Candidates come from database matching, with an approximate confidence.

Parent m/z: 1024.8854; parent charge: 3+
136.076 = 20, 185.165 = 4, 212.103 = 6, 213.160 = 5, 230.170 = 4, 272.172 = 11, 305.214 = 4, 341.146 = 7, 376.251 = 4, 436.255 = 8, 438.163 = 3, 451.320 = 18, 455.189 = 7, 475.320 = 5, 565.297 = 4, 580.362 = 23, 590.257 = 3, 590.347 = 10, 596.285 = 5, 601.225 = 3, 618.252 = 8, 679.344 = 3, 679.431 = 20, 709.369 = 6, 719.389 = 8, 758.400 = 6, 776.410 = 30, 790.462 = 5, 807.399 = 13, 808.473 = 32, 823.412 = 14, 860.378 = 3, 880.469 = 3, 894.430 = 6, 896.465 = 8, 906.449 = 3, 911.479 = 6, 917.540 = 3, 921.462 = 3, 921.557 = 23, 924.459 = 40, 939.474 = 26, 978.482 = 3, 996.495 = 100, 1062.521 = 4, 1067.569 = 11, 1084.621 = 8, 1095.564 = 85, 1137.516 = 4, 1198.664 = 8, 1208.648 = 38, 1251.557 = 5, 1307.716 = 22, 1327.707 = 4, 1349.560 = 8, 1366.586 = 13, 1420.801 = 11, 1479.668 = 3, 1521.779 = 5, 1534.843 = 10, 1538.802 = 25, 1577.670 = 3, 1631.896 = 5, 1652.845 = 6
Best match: (+304.21)-AVDEGYGVIVLNPNENYIEVEK(+304.21) 0.99
Modified residues: a TMTpro tag on the N-terminus and a TMTpro tag on K22 | Formula: C126[13C]14H220N28[15N]4O44 | Matched intensity: 77% | Bond coverage: 21 of 21 | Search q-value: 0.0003 | From protein: ARB2 cotranscriptional regulator A (Arb2a, A0A1W2Q630) | Location: 187-208 | Protein's organism: Rattus norvegicus | Observed mass: 3071.634 Da | Order taken from the database: none
Interpreted peaks:
- imm(Y), 136.076
- VI-28 internal, 185.165
- NP internal, 212.103
- VI internal, 213.160
- intact tag, 305.214
- PNE internal, 341.146
- b1, 376.251
- y1, 451.320
- NPNE internal, 455.189
- b2, 475.320
- y2, 580.362
- b3, 590.347
- PNENY internal, 618.252
- y3, 679.431
- b4, 719.389
- b5-18, 758.400
- b5, 776.410
- y4-18, 790.462
- y4, 808.473
- a6, 911.479
- b6-18, 921.462
- y5, 921.557
- b6, 939.474
- b7-18, 978.482
- b7, 996.495
- a8, 1067.569
- y6, 1084.621
- b8, 1095.564
- y7, 1198.664
- b9, 1208.648
- b10, 1307.716
- y8, 1327.707
- b11, 1420.801
- y10-17, 1521.779
- b12, 1534.843
- y10, 1538.802
- b13, 1631.896
- y11, 1652.845

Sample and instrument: Source species: Rattus norvegicus. Conditions of this sample: material: hippocampus; time: young adult (8 weeks old at start); tmt mix: ethanol gavage and water gavage rats; fraction: 19. Peptides were generated by digestion with trypsin. The instrument was Q Exactive HF.